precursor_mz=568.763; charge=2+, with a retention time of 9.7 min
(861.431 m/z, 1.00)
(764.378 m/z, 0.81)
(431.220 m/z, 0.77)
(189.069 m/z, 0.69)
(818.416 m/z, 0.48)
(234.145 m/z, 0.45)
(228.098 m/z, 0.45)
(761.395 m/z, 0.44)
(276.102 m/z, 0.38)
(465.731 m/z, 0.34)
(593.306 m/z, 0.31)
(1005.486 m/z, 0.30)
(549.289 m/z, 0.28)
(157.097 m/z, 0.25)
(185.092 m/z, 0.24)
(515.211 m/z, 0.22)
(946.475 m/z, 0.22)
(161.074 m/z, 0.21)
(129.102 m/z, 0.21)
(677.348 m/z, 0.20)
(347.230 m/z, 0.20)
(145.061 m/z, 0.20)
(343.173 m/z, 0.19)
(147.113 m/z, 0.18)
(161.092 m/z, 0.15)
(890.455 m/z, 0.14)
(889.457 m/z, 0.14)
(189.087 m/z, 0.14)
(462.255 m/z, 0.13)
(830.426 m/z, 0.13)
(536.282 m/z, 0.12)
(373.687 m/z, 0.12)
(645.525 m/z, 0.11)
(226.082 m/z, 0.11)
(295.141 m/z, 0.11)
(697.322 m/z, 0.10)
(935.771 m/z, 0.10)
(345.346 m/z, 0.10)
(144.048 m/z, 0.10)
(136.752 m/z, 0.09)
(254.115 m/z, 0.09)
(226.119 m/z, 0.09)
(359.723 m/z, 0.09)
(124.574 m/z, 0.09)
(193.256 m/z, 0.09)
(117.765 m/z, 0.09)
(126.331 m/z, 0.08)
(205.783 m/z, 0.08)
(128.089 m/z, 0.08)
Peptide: MGSPSQSDISK, 90%
Elemental formula: C45H77N13O19S | Calculated mass: 1135.5179 Da | Intensity explained: 61% | Cleavages seen: 10 of 10 | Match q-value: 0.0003 | Observed mass: 1135.511 Da | Specificity: one end was not made by the enzyme
Fragment annotation:
(861.431 m/z, 1.00) y8
(764.378 m/z, 0.81) y7
(431.220 m/z, 0.77) y8++
(189.069 m/z, 0.69) b2
(818.416 m/z, 0.48) n/a
(234.145 m/z, 0.45) y2
(228.098 m/z, 0.45) n/a
(761.395 m/z, 0.44) n/a
(276.102 m/z, 0.38) b3
(465.731 m/z, 0.34) y9-H2O++
(593.306 m/z, 0.31) n/a
(1005.486 m/z, 0.30) y10
(549.289 m/z, 0.28) y5
(157.097 m/z, 0.25) internal SP-CO
(185.092 m/z, 0.24) internal SP
(515.211 m/z, 0.22) internal PSQSD
(946.475 m/z, 0.22) n/a
(161.074 m/z, 0.21) a2
(129.102 m/z, 0.21) y1-H2O
(677.348 m/z, 0.20) y6
(347.230 m/z, 0.20) y3
(145.061 m/z, 0.20) internal GS
(343.173 m/z, 0.19) n/a
(147.113 m/z, 0.18) y1
(161.092 m/z, 0.15) n/a
(890.455 m/z, 0.14) n/a
(889.457 m/z, 0.14) n/a
(189.087 m/z, 0.14) n/a
(462.255 m/z, 0.13) y4
(830.426 m/z, 0.13) n/a
(536.282 m/z, 0.12) n/a
(373.687 m/z, 0.12) y7-H2O++
(645.525 m/z, 0.11) n/a
(226.082 m/z, 0.11) n/a
(295.141 m/z, 0.11) n/a
(697.322 m/z, 0.10) n/a
(935.771 m/z, 0.10) n/a
(345.346 m/z, 0.10) n/a
(144.048 m/z, 0.10) n/a
(136.752 m/z, 0.09) n/a
(254.115 m/z, 0.09) n/a
(226.119 m/z, 0.09) n/a
(359.723 m/z, 0.09) n/a
(124.574 m/z, 0.09) n/a
(193.256 m/z, 0.09) n/a
(117.765 m/z, 0.09) n/a
(126.331 m/z, 0.08) n/a
(205.783 m/z, 0.08) n/a
(128.089 m/z, 0.08) n/a

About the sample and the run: Enzyme used for proteolysis: trypsin. Instrument for these spectra: Q Exactive.